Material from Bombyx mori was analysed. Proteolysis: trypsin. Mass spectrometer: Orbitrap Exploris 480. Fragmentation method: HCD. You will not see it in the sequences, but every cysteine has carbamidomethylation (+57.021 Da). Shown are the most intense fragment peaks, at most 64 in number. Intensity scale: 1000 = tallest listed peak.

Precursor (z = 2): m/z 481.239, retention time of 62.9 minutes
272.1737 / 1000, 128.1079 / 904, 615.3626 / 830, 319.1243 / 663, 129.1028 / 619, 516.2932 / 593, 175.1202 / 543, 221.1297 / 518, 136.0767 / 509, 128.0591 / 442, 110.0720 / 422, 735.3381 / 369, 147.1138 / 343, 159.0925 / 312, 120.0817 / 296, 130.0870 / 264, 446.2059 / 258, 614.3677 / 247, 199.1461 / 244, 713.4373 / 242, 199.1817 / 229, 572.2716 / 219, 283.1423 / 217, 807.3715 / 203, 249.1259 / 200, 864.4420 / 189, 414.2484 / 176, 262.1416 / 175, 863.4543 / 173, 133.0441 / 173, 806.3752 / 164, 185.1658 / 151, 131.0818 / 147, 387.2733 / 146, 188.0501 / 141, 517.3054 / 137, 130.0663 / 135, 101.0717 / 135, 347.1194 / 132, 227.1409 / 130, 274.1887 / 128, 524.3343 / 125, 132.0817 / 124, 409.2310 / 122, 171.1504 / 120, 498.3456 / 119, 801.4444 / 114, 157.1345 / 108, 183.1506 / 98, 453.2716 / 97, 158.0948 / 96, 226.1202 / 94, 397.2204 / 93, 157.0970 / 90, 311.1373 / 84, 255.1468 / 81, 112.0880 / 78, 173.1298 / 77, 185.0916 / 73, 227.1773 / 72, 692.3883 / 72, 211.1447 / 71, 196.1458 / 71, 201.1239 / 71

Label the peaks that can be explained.
y1 +R 175.1202, y5 516.2932, y6 +V 615.3626, y7 +W 801.4444, b2 +CW 347.1194, y1-NH3 158.0948, a1 133.0441, a2 319.1243, Imm-R-NH3 112.0880, Imm-W 159.0925

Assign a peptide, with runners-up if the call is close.
  CWVGNLGR, probability 95%

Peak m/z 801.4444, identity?
m/z 801.4444 is due to y7, that is, the last 7 residues (WVGNLGR), charge 1+.

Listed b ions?
b2.

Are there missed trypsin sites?
None present.

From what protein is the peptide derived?
Acyl-coenzyme A oxidase (A0A8R2R0K6), residues 194 to 201; it is shared, with other genes numbering 1.